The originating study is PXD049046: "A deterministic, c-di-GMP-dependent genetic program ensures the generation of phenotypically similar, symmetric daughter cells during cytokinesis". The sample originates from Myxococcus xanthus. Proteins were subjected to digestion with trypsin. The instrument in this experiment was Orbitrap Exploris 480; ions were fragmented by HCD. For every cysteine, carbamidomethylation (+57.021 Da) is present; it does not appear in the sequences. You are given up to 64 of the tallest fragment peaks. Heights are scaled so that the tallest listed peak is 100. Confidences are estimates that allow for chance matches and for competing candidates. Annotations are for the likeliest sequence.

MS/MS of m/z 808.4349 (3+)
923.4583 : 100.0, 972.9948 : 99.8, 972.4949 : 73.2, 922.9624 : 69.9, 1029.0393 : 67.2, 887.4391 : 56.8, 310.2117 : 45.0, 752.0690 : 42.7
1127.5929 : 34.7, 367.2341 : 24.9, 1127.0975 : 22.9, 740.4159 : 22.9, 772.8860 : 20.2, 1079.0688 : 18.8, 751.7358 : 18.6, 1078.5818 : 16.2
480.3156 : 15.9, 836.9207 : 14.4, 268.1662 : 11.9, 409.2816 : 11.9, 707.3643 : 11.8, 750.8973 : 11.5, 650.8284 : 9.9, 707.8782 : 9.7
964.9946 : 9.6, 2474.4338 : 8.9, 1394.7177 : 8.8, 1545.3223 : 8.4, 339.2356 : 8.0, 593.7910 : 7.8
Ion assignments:
- y16++ M+1, 923.4583
- y17++ M+1, 972.9948
- y17++, 972.4949
- y16++, 922.9624
- y18++, 1029.0393
- y15++, 887.4391
- int LPV, 310.2117
- y20+++ M+1, 752.0690
- y20++ M+1, 1127.5929
- b4, 367.2341
- y20++, 1127.0975
- y6, 740.4159
- y13++, 772.8860
- y20+++, 751.7358
- y19++, 1078.5818
- b5, 480.3156
- y14++, 836.9207
- b3, 268.1662
- int PVIV, 409.2816
- y12++, 707.3643
- y11++, 650.8284
Top hit: GLPVIVATQMLNSMIDNPRPTR, probability 99%
Mods: none
Formula: C104H179N31O31S2
Theoretical neutral mass: 2422.2825 Da
Intensity explained: 90%
Stretches of unproven order: G1-L2, N12-D16, N17-R22